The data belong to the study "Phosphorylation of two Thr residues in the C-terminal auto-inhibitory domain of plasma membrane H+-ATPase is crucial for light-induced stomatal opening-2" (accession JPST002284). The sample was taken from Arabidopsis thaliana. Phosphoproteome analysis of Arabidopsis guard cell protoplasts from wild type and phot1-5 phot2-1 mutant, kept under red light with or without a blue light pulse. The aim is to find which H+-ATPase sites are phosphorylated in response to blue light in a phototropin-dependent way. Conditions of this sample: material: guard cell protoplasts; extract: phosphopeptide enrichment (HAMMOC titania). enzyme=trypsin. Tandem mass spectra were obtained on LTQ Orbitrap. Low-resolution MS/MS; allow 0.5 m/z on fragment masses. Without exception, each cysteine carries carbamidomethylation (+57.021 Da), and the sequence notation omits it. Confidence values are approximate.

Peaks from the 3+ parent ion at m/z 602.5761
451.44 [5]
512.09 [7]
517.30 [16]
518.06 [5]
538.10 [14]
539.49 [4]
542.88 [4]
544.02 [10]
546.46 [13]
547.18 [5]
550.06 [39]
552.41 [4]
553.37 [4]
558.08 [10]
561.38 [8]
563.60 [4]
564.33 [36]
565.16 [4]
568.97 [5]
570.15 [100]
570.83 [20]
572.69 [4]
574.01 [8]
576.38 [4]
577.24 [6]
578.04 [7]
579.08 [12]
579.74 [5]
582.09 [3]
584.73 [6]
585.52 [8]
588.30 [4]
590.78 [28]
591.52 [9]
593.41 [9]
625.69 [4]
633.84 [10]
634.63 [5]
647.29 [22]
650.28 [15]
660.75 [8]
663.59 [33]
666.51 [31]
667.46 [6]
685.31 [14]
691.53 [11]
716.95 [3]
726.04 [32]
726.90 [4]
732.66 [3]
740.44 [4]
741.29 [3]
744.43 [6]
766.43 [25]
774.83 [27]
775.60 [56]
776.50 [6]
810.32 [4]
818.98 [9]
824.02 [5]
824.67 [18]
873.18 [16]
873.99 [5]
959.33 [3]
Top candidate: ASVS(ph)DNGHGSEFSFER
Est. probability: 70%
Could also be: ASVSDNGHGS(ph)EFSFER (prob. 25%)
Neutral mass: 1804.706 Da
Peaks accounted for for the leading candidate: {"precursor-H3PO4^3": 570.15, "y14-H3PO4^2": 775.60, "y14^3": 550.06, "y13-H3PO4^2": 726.04, "y13^2": 774.83, "y14^2": 824.67, "y4": 538.10, "y5": 685.31, "y15^3": 579.08, "y12^2": 691.53, "y11^2": 633.84, "y15-H3PO4^2": 818.98}